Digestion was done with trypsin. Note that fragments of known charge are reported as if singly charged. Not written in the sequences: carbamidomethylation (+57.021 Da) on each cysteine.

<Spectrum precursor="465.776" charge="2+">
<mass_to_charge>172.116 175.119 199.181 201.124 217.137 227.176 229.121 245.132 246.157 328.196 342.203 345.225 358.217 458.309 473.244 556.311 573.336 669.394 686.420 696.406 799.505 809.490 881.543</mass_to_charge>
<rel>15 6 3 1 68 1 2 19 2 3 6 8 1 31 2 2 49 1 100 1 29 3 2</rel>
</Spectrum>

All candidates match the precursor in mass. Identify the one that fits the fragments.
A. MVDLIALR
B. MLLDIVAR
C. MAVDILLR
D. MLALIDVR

Answer: B

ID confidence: high
Peak annotations: y_6 686.420; a_2 217.137; y_5 573.336; y_4 458.309; y_7 799.505; b_2 245.132; y_3 345.225; y_1 175.119; internal LLD 342.203; y_3-NH3 328.196; internal LL-CO 199.181; internal LD 229.121; y_2 246.157; b_4 473.244; y_5-NH3 556.311; internal LD-CO 201.124; b_3 358.217; y_6-NH3 669.394; internal LL 227.176